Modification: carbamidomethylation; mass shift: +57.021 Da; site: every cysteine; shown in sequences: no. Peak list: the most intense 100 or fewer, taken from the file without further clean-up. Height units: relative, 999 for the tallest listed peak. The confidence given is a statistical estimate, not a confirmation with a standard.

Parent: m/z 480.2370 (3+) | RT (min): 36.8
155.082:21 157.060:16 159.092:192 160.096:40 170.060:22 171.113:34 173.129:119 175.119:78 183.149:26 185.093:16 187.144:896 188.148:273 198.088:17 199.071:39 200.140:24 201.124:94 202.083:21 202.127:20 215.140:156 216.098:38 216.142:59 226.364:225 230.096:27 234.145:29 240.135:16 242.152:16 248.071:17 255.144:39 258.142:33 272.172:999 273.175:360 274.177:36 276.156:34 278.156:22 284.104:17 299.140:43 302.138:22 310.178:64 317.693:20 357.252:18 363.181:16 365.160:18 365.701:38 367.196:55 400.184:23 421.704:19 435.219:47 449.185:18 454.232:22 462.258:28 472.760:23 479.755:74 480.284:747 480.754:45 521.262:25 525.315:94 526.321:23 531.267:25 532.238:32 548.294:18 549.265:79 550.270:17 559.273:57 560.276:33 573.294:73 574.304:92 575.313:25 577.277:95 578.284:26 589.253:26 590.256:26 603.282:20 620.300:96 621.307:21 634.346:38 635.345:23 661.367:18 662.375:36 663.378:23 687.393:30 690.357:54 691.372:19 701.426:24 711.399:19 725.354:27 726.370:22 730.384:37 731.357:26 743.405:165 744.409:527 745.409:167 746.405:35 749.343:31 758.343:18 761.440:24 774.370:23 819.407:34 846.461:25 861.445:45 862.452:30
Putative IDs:
#1 KFWDLEANSNSK: 0.90
Chemical formula: C64H95N17O21
Monoisotopic mass: 1437.6888 Da
Explained intensity: 12%
Bond coverage: 6 of 11
Protein: Isoform 5 of Synaptotagmin-like protein 2 (SYTL2, Q9HCH5-7)
Position in protein: 20-31
Organism: Homo sapiens
Observed mass: 1437.689 Da
Order taken from the database: K1-D4, S9-N10, S11-K12
Peak assignments: 159.09 imm(W) | 160.10 imm(W) M+1 | 234.15 y2 | 302.14 y6-NH3++ | 435.22 y4 | 532.24 y5-NH3 | 549.27 y5 | 550.27 y5 M+1 | 559.27 b4-H2O | 560.28 b4-H2O M+1 | 577.28 b4 | 578.28 b4 M+1 | 603.28 b10++ | 620.30 y6 | 621.31 y6 M+1 | 690.36 b5 | 749.34 y7 | 819.41 b6

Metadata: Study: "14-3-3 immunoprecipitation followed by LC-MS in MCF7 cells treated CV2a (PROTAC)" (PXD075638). Source species: Homo sapiens. Experimental condition: strain: MCF7; material: cells; extract: pan-14-3-3 immunoprecipitation. The sample was digested using trypsin. MS instrument: Orbitrap Exploris 480 | fragmentation: HCD.